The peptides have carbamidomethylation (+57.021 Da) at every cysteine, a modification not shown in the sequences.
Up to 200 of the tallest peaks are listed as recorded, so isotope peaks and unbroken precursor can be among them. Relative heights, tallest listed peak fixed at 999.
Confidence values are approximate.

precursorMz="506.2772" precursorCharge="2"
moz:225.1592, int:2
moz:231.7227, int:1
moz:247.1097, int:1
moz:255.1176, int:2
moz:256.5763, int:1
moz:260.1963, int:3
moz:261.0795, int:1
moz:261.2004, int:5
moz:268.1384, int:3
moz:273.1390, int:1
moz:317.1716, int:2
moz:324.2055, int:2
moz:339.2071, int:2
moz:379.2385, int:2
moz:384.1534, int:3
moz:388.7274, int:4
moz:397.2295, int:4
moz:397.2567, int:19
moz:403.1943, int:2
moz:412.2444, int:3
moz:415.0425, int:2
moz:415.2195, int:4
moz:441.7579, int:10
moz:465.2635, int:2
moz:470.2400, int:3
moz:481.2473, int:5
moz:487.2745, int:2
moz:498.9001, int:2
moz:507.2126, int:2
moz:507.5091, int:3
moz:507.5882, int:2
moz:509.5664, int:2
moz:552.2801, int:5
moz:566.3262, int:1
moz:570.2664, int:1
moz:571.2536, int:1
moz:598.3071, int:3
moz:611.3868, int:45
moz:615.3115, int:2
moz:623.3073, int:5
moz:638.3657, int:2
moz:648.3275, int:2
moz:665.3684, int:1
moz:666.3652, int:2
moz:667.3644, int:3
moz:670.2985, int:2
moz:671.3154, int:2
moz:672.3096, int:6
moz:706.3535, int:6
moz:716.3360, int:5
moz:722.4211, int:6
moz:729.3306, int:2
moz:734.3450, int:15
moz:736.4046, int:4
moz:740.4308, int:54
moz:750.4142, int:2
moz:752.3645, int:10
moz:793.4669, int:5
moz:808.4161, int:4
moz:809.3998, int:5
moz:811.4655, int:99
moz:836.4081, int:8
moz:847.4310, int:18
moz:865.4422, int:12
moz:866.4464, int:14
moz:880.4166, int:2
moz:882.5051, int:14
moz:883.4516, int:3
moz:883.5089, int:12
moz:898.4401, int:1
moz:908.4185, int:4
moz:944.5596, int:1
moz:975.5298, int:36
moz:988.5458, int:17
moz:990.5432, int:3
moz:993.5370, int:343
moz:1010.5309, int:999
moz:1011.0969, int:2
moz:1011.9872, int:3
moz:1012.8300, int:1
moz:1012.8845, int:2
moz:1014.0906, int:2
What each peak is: [(260.1963, "y2"), (397.2567, "y3"), (611.3868, "y4"), (740.4308, "y5"), (811.4655, "y6"), (882.5051, "y7"), (441.7579, "y7++"), (752.3645, "b6"), (865.4422, "b7"), (722.4211, "y5-H2O"), (397.2295, "y6-H2O++"), (734.3450, "b6-H2O"), (847.4310, "b7-H2O"), (883.5089, "y7 13C")]
Shortlist:
1) EAAEK(hib)HLK (0.90)
Calculated mass: 1010.5397 Da
Mass error: +0.2 ppm
Backbone bonds with an ion: 7 of 7
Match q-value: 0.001
Protein: MICOS complex subunit Mic25 (Chchd6, Q91VN4)

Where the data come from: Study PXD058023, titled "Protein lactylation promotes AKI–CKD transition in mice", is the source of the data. The sample was taken from Mus musculus. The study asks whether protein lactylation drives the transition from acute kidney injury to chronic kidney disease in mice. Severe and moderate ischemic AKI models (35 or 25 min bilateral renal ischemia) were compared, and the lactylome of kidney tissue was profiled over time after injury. Conditions of this sample: material: kidney. The protease used was trypsin. Acquired on timsTOF Pro. These are deconvoluted peaks, so an ion of higher charge, the precursor included, can appear at its 1+ m/z.